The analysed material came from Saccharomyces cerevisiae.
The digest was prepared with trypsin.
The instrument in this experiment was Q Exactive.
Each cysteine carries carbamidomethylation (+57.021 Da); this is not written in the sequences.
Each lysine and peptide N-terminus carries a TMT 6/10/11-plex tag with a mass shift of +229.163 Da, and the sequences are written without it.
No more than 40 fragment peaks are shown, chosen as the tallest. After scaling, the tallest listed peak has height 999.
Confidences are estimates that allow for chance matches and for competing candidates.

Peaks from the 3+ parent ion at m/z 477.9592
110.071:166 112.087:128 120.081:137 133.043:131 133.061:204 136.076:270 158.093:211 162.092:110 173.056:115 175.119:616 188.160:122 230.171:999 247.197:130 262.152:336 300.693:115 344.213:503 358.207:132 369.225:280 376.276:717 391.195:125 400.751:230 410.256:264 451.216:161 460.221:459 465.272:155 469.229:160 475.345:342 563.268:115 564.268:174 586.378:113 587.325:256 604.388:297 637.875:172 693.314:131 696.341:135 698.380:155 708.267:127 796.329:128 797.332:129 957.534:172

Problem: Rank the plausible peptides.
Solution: RGGQSLEVK [firm]

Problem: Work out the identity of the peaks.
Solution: cleaved tag 230.171, y(1)+ 376.276, y(2)+ 475.345, y(3)+ 604.388, b(7)+ 957.534, b(5)-NH3+ 698.380, b(5)++ 358.207, immonium R-NH3 112.087, y(3)-H2O+ 586.378

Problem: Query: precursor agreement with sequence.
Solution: With a calculated m/z of 477.9610, the error comes to -3.7 ppm.

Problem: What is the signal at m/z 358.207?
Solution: m/z 358.207 is assigned as b(5)++, that is, the first 5 residues (RGGQS), charge 2+.